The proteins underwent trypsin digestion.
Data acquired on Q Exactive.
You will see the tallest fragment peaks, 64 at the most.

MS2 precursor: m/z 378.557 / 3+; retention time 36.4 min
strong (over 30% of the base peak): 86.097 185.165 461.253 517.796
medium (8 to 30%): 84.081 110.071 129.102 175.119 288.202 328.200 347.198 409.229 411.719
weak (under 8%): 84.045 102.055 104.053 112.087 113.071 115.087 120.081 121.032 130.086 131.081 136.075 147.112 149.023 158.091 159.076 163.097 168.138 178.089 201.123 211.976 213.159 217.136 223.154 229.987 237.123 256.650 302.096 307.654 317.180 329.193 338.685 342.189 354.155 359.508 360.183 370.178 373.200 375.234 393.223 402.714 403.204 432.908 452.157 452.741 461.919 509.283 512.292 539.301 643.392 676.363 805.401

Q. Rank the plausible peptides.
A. VIVEHARGPR
Estimated confidence: 0.99

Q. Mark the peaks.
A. 84.05 immonium E-18, 86.10 immonium L/I, 102.06 immonium E, 110.07 immonium H, 112.09 immonium R-17, 158.09 y1-17, 175.12 y1, 185.17 a2, 213.16 b2, 329.19 y3, 338.69 y6-17^2, 347.20 y6^2, 402.71 y7-18^2, 403.20 y7-17^2, 411.72 y7^2, 452.74 y8-17^2, 461.25 y8^2, 509.28 y9-17^2, 517.80 y9^2, 539.30 y5-17, 676.36 y6-17, 805.40 y7-17